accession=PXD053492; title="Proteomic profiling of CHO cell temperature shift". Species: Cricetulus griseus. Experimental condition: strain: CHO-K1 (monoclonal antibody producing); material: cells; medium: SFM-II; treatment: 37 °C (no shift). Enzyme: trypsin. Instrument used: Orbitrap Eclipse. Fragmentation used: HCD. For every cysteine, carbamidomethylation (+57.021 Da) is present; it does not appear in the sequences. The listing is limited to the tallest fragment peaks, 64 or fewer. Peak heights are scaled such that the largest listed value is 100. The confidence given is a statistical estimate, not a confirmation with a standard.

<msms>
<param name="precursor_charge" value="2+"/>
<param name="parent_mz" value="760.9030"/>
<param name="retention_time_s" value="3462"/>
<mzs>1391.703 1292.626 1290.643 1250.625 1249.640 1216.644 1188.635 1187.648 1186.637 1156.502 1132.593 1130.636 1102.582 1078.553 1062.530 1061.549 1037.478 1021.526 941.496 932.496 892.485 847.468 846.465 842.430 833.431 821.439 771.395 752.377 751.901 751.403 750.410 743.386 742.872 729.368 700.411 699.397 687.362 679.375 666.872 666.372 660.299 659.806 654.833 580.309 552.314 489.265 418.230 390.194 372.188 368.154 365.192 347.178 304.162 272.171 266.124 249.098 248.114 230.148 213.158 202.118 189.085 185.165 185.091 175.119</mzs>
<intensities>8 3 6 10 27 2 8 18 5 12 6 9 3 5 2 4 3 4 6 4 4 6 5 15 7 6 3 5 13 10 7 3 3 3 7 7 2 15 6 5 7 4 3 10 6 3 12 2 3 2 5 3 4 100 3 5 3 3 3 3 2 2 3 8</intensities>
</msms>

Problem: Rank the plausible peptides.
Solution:
  VLTEHVAAAELDPR (confident, 99%)

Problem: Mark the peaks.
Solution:
- y_1, 175.12
- y_2, 272.17
- y_7, 771.40
- y_8, 842.43
- y_9, 941.50
- y_10, 1078.55
- y_12(2+), 654.83
- b_2, 213.16
- b_5, 580.31
- b_6, 679.38
- b_7, 750.41
- b_8, 821.44
- b_9, 892.49
- b_10, 1021.53
- b_12, 1249.64
- y_10-NH3, 1061.55
- y_12-H2O, 1290.64
- a_2, 185.17
- a_5, 552.31
- prec-H2O(2+), 751.90
- TEH internal, 368.15